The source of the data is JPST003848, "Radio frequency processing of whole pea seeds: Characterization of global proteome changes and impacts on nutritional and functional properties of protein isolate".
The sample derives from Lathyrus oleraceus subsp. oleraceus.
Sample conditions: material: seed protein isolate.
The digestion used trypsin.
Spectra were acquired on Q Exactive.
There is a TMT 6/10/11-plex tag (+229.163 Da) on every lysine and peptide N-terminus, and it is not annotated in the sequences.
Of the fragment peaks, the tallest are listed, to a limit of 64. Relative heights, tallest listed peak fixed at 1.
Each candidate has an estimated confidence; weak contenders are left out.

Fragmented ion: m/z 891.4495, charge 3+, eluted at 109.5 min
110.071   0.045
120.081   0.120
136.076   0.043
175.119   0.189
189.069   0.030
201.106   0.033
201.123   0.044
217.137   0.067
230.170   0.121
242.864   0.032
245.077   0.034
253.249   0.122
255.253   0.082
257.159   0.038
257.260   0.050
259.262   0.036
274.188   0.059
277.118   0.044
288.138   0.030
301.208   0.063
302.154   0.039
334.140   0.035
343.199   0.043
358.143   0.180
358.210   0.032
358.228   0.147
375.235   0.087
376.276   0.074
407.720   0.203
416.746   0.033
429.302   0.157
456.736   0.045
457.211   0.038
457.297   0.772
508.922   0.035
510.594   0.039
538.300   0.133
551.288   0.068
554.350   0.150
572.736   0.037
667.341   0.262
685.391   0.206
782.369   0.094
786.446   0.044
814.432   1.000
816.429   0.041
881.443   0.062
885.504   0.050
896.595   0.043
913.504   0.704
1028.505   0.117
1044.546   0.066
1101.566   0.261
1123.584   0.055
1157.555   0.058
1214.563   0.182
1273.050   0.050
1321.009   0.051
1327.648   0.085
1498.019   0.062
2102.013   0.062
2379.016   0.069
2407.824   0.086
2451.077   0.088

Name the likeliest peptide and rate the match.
{"AGVPMEVMGLMLGEFVDEYTVR": 0.99}

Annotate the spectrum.
mz,ion
120.081,immonium F
136.076,immonium Y
175.119,y1
189.069,internal MG
201.123,internal TV
230.170,intact tag
245.077,internal DE
257.159,y2-NH3
274.188,y2
277.118,internal EF
288.138,internal VMG
301.208,b1
302.154,internal MGL
334.140,internal GEF
358.143,internal PME
358.210,y3-NH3
358.228,b2
375.235,y3
429.302,a3
457.211,internal VPME
457.297,b3
538.300,y4
554.350,b4
667.341,y5
685.391,b5
782.369,y6
814.432,b6
881.443,y7
885.504,a7
913.504,b7
1028.505,y8
1044.546,b8
1101.566,b9
1157.555,y9
1214.563,y10
1327.648,y11

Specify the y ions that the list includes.
y1, y2, y3, y4, y5, y6, y7, y8, y9, y10 and y11.

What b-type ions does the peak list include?
b1, b2, b3, b4, b5, b6, b7, b8 and b9.

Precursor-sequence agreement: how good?
We calculate m/z 891.4494, so the error is +0.2 ppm.